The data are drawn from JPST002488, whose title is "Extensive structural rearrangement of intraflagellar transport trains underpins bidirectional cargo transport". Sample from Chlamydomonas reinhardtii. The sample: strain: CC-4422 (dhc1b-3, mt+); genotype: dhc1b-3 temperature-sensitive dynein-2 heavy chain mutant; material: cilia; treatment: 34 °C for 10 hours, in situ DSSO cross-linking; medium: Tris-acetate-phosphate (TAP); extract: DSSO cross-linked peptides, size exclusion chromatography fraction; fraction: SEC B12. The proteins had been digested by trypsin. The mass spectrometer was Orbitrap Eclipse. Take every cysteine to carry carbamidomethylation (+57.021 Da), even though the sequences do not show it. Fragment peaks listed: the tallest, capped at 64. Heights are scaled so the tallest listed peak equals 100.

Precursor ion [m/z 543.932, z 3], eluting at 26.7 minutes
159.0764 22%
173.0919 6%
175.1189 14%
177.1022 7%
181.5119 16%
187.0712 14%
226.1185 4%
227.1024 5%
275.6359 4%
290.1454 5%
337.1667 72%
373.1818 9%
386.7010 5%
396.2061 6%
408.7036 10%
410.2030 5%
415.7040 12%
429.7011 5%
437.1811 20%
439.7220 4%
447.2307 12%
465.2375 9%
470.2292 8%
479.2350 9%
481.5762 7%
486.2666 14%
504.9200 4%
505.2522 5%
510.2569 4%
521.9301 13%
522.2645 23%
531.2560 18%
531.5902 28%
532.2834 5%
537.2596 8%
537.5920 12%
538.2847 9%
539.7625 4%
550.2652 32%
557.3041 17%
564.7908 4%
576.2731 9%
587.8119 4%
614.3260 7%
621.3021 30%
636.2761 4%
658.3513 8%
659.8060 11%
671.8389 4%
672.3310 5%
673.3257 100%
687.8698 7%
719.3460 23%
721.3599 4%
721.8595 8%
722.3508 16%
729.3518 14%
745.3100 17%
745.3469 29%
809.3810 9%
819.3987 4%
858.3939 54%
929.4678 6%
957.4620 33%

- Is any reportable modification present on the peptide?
  No, nothing to report.

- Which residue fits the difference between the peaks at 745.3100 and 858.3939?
  Observed 113.0839, residue mass 113.0841, matched to leucine or isoleucine (L/I).

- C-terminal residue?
  That is arginine (R).

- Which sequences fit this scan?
  TADGRDEIVPESNAR
Assignment confidence: confident

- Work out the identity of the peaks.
  175.1189	y1
447.2307	y4
576.2731	y5
673.3257	y6
337.1667	y6++
386.7010	y7++
671.8389	y12++
729.3518	y13++
173.0919	b2
745.3100	b7
858.3939	b8
429.7011	b8++
957.4620	b9
479.2350	b9++
470.2292	b9-H2O++
929.4678	a9
227.1024	int PE
Probable co-eluting peptide: DANKKDFSTAIM[Oxidation]DR [z=3] - b2 187.0712, y2 290.1454, y3 437.1811, y4 550.2652, b5 557.3041, y5 621.3021, b6 672.3310, y6 722.3508, y7 809.3810, b7 819.3987